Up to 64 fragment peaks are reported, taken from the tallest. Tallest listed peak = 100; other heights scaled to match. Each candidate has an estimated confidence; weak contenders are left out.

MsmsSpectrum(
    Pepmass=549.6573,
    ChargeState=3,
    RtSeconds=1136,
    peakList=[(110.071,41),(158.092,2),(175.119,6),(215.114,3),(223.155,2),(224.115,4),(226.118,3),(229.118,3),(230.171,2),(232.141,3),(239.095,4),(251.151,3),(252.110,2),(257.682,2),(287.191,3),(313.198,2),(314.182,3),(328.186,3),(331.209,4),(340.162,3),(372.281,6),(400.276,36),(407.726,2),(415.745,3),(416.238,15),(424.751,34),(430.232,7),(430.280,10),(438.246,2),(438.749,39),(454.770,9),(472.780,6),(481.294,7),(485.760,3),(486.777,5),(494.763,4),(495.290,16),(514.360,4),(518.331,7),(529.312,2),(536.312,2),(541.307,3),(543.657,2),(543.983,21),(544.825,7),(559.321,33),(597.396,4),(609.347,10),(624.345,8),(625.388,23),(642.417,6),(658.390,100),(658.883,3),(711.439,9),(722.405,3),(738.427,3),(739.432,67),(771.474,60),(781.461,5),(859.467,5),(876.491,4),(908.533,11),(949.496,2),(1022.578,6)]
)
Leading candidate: [+229.1629]-GIPQNHLVEVVGR
Confidence: confident, 99%
Next best: none in contention
Calculated monoisotopic mass: 1645.9467 Da | Error: +2.1 ppm | Explained intensity: 84% | Cleavages seen: 11 of 12 | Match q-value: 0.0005 | From protein: cGMP-dependent protein kinase (CPKG1, Q695H0) | Location: 169-181 | Measured neutral mass: 1645.950 Da | Residues the ladder does not order: P3-Q4
Peak assignments: 110.071 -> imm(H); 158.092 -> y1-NH3+; 175.119 -> y1+; 215.114 -> y2-NH3+; 223.155 -> internal HL-CO; 224.115 -> internal NH-CO; 226.118 -> internal PQ; 229.118 -> internal VE; 230.171 -> cleaved tag; 232.141 -> y2+; 251.151 -> internal HL; 252.110 -> internal NH; 287.191 -> b1+; 313.198 -> y3-H2O+; 314.182 -> y3-NH3+; 328.186 -> internal VEV; 331.209 -> y3+; 340.162 -> internal PQN; 372.281 -> a2+; 400.276 -> b2+; 430.232 -> b6-NH3++; 430.280 -> y4+; 438.749 -> b6++; 454.770 -> y8++; 486.777 -> b7-NH3++; 495.290 -> b7++; 536.312 -> b8-NH3++; 541.307 -> y5-H2O+; 543.657 -> p-H2O+++; 543.983 -> p-NH3+++; 544.825 -> b8++; 559.321 -> y5+; 597.396 -> a4+; 609.347 -> b9++; 624.345 -> y11++; 625.388 -> b4+; 658.390 -> y6+; 658.883 -> b10++; 711.439 -> a5+; 722.405 -> b5-NH3+; 739.432 -> b5+; 771.474 -> y7+; 859.467 -> b6-NH3+; 876.491 -> b6+; 908.533 -> y8+; 1022.578 -> y9+

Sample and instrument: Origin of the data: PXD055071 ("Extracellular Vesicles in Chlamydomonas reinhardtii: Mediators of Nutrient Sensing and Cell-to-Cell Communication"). Biological source: Chlamydomonas reinhardtii. Protease for the digest: trypsin. Data were collected with HCD fragmentation on Orbitrap Fusion.